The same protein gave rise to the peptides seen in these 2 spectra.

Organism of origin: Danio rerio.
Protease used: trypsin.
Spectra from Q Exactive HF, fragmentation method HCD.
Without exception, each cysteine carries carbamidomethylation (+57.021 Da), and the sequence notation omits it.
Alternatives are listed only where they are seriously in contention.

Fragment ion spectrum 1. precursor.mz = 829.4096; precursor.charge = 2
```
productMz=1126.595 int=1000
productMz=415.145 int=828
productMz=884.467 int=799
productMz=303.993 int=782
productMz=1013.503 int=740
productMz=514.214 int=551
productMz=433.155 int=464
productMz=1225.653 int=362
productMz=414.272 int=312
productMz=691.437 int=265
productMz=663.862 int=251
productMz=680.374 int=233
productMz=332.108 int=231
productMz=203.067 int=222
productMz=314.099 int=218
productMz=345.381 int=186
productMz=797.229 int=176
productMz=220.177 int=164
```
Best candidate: DSETVLEGFHEGPLK
Confidence: confident
Fragment ions:
203.067  b2
314.099  b3-H2O
332.108  b3
414.272  y4
415.145  b4-H2O
433.155  b4
514.214  b5-H2O
663.862  y12^2
680.374  y6
884.467  y8
1013.503  y9
1126.595  y10
1225.653  y11

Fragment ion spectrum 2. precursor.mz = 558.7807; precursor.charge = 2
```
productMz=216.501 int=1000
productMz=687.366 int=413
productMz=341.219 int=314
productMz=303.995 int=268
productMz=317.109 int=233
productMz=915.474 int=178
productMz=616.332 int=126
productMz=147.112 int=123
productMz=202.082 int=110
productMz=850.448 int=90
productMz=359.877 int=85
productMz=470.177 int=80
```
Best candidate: SNDLASSTPPK
Confidence: confident
Fragment ions:
147.112  y1
202.082  b2
317.109  b3
341.219  y3
616.332  y6
687.366  y7
915.474  y9

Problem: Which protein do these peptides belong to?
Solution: Phosphatidylinositol 4,5-bisphosphate 5-phosphatase A (inpp5jb, A0A8M1RLT2).

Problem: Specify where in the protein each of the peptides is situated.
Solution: SNDLASSTPPK (13-23), DSETVLEGFHEGPLK (360-374).

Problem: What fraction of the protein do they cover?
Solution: Sequence coverage is 4% (26 of 657 residues).